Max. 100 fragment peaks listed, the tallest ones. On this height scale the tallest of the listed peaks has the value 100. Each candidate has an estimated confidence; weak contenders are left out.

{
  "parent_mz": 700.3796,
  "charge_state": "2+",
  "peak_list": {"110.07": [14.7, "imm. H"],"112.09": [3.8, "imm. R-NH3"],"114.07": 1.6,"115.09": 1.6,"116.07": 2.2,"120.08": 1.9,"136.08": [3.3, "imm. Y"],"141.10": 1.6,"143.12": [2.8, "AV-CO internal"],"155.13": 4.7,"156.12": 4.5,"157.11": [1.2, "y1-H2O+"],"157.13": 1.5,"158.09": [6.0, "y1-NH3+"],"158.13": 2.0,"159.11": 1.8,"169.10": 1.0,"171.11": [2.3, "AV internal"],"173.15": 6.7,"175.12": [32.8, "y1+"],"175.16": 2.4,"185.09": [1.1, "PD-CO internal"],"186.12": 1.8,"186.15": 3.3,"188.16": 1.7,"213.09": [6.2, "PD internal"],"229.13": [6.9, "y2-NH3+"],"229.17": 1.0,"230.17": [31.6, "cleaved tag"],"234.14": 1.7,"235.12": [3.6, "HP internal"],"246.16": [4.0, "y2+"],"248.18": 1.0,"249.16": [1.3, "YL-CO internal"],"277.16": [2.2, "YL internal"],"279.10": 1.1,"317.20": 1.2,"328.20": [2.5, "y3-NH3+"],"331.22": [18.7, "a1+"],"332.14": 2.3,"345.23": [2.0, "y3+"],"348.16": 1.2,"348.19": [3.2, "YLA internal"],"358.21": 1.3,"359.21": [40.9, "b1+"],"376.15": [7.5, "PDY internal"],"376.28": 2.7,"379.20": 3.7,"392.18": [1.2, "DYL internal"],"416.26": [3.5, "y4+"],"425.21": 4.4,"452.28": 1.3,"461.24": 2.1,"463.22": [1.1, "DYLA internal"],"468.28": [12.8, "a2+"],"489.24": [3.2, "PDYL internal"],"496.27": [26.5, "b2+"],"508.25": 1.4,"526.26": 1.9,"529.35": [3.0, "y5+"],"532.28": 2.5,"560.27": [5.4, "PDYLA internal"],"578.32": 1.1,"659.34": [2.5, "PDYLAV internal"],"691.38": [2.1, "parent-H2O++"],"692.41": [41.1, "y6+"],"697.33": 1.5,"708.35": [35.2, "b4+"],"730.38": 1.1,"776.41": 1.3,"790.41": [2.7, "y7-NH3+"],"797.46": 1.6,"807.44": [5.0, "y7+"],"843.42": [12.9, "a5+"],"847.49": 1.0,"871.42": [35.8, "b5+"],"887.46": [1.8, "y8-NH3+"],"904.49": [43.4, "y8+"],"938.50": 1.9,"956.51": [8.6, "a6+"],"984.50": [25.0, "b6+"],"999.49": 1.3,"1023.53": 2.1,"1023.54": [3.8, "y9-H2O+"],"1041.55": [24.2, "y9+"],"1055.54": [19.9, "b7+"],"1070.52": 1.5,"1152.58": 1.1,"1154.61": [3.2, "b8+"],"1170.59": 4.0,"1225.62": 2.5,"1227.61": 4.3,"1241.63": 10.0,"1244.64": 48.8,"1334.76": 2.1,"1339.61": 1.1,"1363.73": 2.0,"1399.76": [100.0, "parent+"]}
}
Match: (+229.16)-EHPDYLAVAR
Assignment confidence: 0.99
PTMs: a TMT 6/10/11-plex tag on the N-terminus
Bonds covered: 9 of 9
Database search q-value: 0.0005
Protein: ABC-type transporter, periplasmic component: NitT family (H16_A0359, Q0KER1)
Location: 376-385
Organism: Cupriavidus necator

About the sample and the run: This one is from Cupriavidus necator H16. Conditions of this sample: strain: H16; material: cells. Proteins were subjected to digestion with trypsin. The instrument in this experiment was Q Exactive. The software merged each recognised isotope cluster into one peak at charge 1.